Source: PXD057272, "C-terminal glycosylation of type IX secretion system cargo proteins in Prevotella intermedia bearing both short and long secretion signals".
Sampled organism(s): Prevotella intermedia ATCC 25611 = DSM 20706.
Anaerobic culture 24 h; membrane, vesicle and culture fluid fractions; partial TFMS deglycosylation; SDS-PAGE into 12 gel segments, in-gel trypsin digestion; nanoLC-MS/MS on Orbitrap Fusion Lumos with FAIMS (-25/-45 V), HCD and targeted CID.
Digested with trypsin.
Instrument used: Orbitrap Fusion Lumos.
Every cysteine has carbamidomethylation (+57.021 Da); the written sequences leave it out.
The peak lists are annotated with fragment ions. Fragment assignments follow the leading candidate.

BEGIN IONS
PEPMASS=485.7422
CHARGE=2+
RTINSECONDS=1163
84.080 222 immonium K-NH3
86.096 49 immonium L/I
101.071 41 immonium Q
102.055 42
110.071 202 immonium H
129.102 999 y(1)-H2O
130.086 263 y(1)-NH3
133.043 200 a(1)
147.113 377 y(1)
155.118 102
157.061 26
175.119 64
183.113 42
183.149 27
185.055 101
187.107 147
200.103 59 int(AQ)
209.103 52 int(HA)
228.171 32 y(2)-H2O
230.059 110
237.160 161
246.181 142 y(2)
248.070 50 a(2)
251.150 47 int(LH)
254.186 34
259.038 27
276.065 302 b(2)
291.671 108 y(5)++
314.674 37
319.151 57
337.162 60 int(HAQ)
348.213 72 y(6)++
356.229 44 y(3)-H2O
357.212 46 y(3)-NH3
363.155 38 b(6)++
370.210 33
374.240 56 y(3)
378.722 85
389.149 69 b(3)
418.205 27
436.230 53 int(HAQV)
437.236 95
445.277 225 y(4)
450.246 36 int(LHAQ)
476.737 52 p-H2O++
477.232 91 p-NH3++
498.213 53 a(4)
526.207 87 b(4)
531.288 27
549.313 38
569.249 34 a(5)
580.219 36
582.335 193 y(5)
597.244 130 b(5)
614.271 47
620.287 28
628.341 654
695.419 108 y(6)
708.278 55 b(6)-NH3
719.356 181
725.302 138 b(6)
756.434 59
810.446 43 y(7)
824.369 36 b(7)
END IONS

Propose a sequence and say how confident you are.
CDLHAQVK (confident)

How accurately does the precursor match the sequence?
By calculation the m/z is 485.7424, which means an error of -0.4 ppm.

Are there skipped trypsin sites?
It has none.

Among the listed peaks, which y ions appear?
y1, y2, y3, y4, y5, y6 and y7.

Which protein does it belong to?
DNA-directed RNA polymerase subunit beta' (rpoC, A0A2G9IHY2), residues 565 to 572.